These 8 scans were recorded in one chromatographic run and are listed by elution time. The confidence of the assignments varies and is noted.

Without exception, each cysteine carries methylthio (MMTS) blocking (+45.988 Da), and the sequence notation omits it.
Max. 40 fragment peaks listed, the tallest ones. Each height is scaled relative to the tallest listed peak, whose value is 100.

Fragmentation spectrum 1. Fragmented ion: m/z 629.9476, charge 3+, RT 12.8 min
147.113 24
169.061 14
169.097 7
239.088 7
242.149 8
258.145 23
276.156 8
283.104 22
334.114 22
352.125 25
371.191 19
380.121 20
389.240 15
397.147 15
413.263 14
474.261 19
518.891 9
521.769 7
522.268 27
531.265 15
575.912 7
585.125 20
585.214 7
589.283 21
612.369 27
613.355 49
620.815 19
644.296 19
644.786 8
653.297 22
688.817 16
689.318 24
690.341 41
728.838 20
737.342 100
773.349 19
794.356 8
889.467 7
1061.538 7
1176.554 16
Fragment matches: -
Likeliest peptide: none found

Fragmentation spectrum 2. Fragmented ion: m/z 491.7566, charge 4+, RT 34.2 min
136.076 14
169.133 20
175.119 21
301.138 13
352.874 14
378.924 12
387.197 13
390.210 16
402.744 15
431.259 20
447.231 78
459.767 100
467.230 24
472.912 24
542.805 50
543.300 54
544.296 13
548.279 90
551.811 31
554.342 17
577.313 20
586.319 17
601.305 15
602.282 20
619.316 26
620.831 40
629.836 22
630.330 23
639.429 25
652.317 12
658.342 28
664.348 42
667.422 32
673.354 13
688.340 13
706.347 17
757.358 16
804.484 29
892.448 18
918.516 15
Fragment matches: -
Likeliest peptide: unidentified

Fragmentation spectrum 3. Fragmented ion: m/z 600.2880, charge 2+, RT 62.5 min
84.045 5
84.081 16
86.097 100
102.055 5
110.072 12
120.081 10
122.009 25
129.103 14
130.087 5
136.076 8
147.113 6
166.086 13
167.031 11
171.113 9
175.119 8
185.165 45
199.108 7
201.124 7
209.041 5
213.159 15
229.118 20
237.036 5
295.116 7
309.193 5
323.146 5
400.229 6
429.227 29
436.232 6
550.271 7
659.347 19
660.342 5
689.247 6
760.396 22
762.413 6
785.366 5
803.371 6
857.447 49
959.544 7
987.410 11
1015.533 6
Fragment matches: -
Likeliest peptide: no reliable match

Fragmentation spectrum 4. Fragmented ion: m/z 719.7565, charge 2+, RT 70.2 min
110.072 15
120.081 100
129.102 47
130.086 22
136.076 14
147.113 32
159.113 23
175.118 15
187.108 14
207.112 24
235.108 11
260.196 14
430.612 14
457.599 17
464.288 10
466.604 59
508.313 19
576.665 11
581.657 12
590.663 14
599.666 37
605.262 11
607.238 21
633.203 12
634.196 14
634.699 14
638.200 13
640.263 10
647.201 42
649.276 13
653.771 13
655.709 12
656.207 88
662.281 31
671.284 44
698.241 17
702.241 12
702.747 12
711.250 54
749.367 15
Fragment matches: -
Likeliest peptide: unidentified

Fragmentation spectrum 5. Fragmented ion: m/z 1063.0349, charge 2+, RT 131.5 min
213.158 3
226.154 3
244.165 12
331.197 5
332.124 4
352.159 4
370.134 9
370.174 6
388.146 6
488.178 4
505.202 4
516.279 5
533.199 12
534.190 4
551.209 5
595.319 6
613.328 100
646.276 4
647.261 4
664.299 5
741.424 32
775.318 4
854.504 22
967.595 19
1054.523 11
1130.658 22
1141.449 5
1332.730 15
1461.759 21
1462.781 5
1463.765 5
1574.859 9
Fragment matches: -
Likeliest peptide: no reliable match

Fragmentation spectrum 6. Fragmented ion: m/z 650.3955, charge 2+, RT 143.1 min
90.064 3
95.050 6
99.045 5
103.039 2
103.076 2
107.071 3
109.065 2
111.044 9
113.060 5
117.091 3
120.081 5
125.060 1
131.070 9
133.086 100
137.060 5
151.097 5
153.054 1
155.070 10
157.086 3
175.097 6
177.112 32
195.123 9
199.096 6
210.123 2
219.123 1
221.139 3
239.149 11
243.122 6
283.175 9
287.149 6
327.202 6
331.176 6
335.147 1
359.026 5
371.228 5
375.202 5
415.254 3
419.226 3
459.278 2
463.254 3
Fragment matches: -
Likeliest peptide: no reliable match

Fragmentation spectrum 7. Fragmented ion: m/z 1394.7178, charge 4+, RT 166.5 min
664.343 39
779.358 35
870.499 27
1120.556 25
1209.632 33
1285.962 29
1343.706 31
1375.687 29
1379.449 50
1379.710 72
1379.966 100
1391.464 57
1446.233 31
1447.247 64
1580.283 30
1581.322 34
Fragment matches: -
Likeliest peptide: no confident match

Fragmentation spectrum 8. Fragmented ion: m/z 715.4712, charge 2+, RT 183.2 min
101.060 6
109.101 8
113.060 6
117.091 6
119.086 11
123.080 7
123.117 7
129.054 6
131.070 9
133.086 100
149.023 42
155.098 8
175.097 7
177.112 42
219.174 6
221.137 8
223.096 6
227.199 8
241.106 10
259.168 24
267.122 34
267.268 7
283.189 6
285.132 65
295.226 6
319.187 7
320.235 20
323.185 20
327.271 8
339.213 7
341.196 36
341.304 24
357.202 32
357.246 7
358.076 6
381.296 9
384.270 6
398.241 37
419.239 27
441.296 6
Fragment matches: -
Likeliest peptide: no confident match

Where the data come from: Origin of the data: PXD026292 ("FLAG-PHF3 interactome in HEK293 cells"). Derived from Homo sapiens. Anti-FLAG M2 immunoprecipitation from transfected HEK293T lysates, glycine elution, reduction/alkylation, trypsin digest, C18 StageTip desalting; nanoLC (PepMap C18, 120 min gradient) on Q Exactive, data-dependent top-12 MS/MS. Conditions of this sample: strain: HEK293T; material: cells (anti-FLAG immunoprecipitate); treatment: empty vector control; time: 48 h after transfection; extract: glycine eluate, trypsin digest. Proteolysis was carried out with trypsin. Fragment spectra were generated by HCD and measured on Q Exactive.